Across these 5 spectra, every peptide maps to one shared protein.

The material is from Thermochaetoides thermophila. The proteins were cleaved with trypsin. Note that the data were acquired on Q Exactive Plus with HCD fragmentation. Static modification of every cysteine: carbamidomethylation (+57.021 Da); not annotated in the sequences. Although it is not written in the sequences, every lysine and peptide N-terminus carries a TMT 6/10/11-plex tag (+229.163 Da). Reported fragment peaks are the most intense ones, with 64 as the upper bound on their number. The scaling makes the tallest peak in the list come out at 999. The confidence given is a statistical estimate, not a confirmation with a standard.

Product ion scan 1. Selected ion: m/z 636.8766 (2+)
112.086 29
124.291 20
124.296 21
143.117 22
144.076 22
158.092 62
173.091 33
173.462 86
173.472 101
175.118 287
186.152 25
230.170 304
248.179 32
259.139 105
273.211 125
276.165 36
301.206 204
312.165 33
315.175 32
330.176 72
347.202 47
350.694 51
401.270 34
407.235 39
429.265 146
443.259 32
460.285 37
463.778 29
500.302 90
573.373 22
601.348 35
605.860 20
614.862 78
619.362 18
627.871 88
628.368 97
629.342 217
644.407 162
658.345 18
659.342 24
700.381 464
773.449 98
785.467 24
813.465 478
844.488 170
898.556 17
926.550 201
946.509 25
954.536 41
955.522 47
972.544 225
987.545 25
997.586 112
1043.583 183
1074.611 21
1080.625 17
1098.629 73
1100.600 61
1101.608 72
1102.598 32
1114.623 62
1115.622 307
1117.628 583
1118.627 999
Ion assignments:
| m/z | ion |
|---|---|
| 112.09 | imm R-NH3 |
| 158.09 | y1-NH3 |
| 173.09 | internal AT |
| 175.12 | y1 |
| 230.17 | intact tag |
| 259.14 | y2-NH3 |
| 273.21 | a1 |
| 276.17 | y2 |
| 301.21 | b1 |
| 330.18 | y3-NH3 |
| 347.20 | y3 |
| 401.27 | a2 |
| 429.27 | b2 |
| 443.26 | y4-NH3 |
| 460.29 | y4 |
| 500.30 | b3 |
| 573.37 | y5 |
| 601.35 | a4 |
| 627.87 | precursor-H2O++ |
| 628.37 | precursor-NH3++ |
| 629.34 | b4 |
| 644.41 | y6 |
| 700.38 | b5 |
| 773.45 | y7 |
| 785.47 | a6 |
| 813.47 | b6 |
| 844.49 | y8 |
| 898.56 | a7 |
| 926.55 | b7 |
| 954.54 | y9-H2O |
| 955.52 | y9-NH3 |
| 972.54 | y9 |
| 997.59 | b8 |
| 1080.63 | b9-H2O |
| 1098.63 | b9 |
Interpretation: AQAEAILATR (0.99)

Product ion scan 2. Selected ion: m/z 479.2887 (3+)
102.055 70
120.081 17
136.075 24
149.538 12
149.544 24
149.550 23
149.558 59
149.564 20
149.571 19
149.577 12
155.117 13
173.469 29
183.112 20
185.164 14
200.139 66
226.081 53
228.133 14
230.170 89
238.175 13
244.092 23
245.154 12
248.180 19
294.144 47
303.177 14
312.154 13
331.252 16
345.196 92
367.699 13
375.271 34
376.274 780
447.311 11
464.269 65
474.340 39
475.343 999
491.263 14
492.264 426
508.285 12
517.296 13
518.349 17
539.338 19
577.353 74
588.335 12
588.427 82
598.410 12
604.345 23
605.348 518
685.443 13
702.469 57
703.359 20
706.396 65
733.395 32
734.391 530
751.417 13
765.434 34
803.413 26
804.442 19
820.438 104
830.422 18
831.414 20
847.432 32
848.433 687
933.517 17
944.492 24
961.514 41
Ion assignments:
| m/z | ion |
|---|---|
| 102.06 | imm E |
| 120.08 | imm F |
| 200.14 | internal NI-CO |
| 226.08 | internal EN-H2O |
| 228.13 | internal NI |
| 230.17 | intact tag |
| 238.18 | y2++ |
| 244.09 | internal EN |
| 345.20 | b1 |
| 376.27 | y1 |
| 464.27 | a2 |
| 475.34 | y2 |
| 492.26 | b2 |
| 577.35 | a3 |
| 588.43 | y3 |
| 605.35 | b3 |
| 685.44 | y4-NH3 |
| 702.47 | y4 |
| 706.40 | a4 |
| 734.39 | b4 |
| 820.44 | a5 |
| 830.42 | b5-H2O |
| 831.41 | b5-NH3 |
| 848.43 | b5 |
| 933.52 | a6 |
| 944.49 | b6-NH3 |
| 961.51 | b6 |
Interpretation: DFLENIVK (0.99)

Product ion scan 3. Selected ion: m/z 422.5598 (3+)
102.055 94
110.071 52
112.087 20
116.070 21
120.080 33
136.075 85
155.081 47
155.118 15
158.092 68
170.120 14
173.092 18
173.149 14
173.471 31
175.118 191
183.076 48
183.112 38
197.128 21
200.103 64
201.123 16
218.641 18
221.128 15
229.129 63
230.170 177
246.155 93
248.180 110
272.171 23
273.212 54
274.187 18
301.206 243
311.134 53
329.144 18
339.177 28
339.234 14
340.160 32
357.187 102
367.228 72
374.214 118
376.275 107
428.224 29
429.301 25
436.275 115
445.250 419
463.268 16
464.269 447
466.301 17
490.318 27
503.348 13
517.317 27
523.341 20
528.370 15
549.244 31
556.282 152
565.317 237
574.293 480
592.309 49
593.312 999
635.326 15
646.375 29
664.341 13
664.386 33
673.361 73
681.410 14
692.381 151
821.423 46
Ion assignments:
| m/z | ion |
|---|---|
| 102.06 | imm E |
| 112.09 | imm R-NH3 |
| 136.08 | imm Y |
| 158.09 | y1-NH3 |
| 175.12 | y1 |
| 200.10 | internal AQ |
| 229.13 | y2-NH3 |
| 230.17 | intact tag |
| 246.16 | y2 |
| 273.21 | a1 |
| 301.21 | b1 |
| 311.13 | internal EAQ-H2O |
| 329.14 | internal EAQ |
| 357.19 | y3-NH3 |
| 374.21 | y3 |
| 428.22 | y4-NH3 |
| 436.28 | a2 |
| 445.25 | y4 |
| 464.27 | b2 |
| 556.28 | y5-H2O |
| 565.32 | a3 |
| 574.29 | y5 |
| 593.31 | b3 |
| 664.39 | a4 |
| 673.36 | y6 |
| 692.38 | b4 |
| 821.42 | b5 |
Interpretation: AYEVEAQAR (0.99)

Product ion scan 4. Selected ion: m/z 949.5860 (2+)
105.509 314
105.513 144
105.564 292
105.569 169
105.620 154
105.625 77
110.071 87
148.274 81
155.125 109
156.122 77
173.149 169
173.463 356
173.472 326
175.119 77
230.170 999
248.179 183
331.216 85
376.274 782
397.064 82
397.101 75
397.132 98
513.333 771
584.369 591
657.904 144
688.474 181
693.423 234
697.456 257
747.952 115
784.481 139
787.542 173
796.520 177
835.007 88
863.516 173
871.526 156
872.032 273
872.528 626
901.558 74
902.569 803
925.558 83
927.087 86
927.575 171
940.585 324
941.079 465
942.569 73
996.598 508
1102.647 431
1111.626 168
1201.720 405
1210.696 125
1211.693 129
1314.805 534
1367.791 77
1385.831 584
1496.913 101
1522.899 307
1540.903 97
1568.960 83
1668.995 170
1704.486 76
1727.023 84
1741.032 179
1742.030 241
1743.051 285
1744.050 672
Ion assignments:
| m/z | ion |
|---|---|
| 110.07 | imm H |
| 230.17 | intact tag |
| 331.22 | b1 |
| 376.27 | y1 |
| 513.33 | y2 |
| 584.37 | y3 |
| 657.90 | b8++ |
| 688.47 | b2 |
| 693.42 | b9++ |
| 697.46 | y4 |
| 784.48 | y10++ |
| 787.54 | b3 |
| 796.52 | y5 |
| 902.57 | b4 |
| 925.56 | y6 |
| 940.59 | precursor-H2O++ |
| 941.08 | precursor-NH3++ |
| 996.60 | y7 |
| 1102.65 | b6 |
| 1111.63 | y8 |
| 1201.72 | b7 |
| 1210.70 | y9 |
| 1211.69 | y9 iso1 |
| 1314.81 | b8 |
| 1385.83 | b9 |
| 1522.90 | b10 |
Interpretation: TKVDAEVIAHK (0.99)

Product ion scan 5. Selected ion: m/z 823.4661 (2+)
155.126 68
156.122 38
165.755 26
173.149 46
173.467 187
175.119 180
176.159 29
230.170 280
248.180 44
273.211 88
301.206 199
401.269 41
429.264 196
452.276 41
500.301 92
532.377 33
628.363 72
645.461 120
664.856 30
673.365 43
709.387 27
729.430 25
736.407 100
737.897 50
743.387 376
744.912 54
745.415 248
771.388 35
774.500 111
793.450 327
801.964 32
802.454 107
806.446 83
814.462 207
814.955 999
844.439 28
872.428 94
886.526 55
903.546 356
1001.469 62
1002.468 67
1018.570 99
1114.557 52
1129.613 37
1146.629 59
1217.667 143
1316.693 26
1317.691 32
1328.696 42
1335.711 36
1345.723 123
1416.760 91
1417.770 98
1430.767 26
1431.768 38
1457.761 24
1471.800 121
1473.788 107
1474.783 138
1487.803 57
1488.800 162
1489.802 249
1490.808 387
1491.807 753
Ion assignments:
| m/z | ion |
|---|---|
| 175.12 | y1 |
| 230.17 | intact tag |
| 273.21 | a1 |
| 301.21 | b1 |
| 401.27 | a2 |
| 429.26 | b2 |
| 452.28 | y5++ |
| 500.30 | b3 |
| 532.38 | y2 |
| 628.36 | b4 |
| 645.46 | y3 |
| 664.86 | y9-NH3++ |
| 673.37 | y9++ |
| 729.43 | internal EELK |
| 736.41 | b9++ |
| 743.39 | b5 |
| 774.50 | y4 |
| 814.46 | precursor-H2O++ |
| 814.96 | precursor-NH3++ |
| 844.44 | a6 |
| 872.43 | b6 |
| 886.53 | y5-NH3 |
| 903.55 | y5 |
| 1001.47 | b7 |
| 1002.47 | b7 iso1 |
| 1018.57 | y6 |
| 1114.56 | b8 |
| 1129.61 | y7-NH3 |
| 1146.63 | y7 |
| 1217.67 | y8 |
| 1328.70 | y9-NH3 |
| 1345.72 | y9 |
| 1471.80 | b9 |
Interpretation: AQAQDEELKR (0.99)

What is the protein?
Band 7 domain-containing protein (CTHT_0019930, G0S372, Chaetomium thermophilum).

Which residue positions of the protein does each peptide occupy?
DFLENIVK (135-142), AQAEAILATR (275-284), AQAQDEELKR (303-312), AYEVEAQAR (349-357), TKVDAEVIAHK (374-384).

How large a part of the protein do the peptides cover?
Out of 582 residues, 48; that is 8%.